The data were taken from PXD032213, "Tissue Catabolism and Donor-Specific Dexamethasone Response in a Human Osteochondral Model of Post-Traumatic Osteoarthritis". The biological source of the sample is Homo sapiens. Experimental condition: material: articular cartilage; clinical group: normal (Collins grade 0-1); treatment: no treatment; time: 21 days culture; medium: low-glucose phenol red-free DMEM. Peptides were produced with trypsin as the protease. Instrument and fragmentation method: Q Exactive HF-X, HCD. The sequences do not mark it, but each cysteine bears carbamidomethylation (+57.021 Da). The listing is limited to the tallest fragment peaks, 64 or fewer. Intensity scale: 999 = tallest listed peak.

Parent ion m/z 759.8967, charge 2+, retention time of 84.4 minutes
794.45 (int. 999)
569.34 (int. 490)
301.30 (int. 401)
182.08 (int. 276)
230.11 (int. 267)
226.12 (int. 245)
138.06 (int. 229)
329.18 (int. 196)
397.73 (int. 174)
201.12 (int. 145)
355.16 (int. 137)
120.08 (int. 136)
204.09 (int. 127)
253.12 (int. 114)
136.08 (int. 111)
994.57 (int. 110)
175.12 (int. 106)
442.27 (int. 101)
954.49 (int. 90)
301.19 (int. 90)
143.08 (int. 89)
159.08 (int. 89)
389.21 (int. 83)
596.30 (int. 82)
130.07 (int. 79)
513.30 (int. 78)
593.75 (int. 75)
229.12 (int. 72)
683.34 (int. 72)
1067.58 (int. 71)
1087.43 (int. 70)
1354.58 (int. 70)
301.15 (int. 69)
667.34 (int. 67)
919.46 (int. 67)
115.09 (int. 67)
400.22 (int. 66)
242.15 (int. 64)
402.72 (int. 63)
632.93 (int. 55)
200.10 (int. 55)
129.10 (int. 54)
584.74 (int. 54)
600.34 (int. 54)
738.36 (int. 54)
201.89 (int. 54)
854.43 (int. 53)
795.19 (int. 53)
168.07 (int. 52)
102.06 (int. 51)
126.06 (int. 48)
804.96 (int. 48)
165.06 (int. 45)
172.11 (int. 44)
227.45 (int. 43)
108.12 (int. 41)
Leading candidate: TGAVIASPEQLQAAY
Estimated probability: 0.99
Error: +4.1 ppm
Share of listed intensity explained: 28%
Backbone bonds with an ion: 10 of 14
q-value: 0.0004
Source protein: Aggrecan core protein (ACAN, P16112)
Termini: one end was not made by the enzyme
Stretches of unproven order: T1-G2, P8-Q10, Q12-A13
Peak identities: 102.06 (imm(E)), 136.08 (imm(Y)), 159.08 (b2), 182.08 (y1), 230.11 (b3), 253.12 (y2), 301.19 (a4), 329.18 (b4), 355.16 (PEQ internal), 442.27 (b5), 513.30 (b6), 596.30 (PEQLQ internal), 600.34 (b7), 667.34 (PEQLQA internal), 954.49 (b10), 1067.58 (b11)